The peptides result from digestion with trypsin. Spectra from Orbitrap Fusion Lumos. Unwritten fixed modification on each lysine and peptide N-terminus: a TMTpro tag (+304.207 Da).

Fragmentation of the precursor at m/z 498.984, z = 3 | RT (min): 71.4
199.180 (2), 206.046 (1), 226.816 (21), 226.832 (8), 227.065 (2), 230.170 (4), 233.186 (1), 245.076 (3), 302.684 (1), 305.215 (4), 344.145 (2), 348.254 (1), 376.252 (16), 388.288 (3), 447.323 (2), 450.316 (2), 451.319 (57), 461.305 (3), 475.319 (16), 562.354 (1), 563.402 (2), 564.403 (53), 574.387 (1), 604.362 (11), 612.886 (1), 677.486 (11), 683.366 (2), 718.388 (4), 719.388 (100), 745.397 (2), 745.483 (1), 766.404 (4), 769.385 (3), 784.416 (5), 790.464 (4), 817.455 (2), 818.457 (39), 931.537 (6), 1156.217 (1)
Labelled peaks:
| m/z | ion |
|---|---|
| 451.32 | y1+ +K |
| 564.40 | y2+ +L |
| 677.49 | y3+ +I |
| 376.25 | b1+ +A |
| 475.32 | b2+ +V |
| 604.36 | b3+ +Q(+0.98) |
| 719.39 | b4+ +D |
| 818.46 | b5+ +V |
| 931.54 | b6+ +I |
| 348.25 | a1+ |
| 447.32 | a2+ |
| 790.46 | a5+ |
| 245.08 | int Q(+0.98)D |
| 344.15 | int VQ(+0.98)D |
| 305.22 | intact tag |
Plausible peptides: {"AVQ(+0.98)DVILK": "near certain, 99%"}
Monoisotopic mass: 1493.9314 Da | Stretches of unproven order: none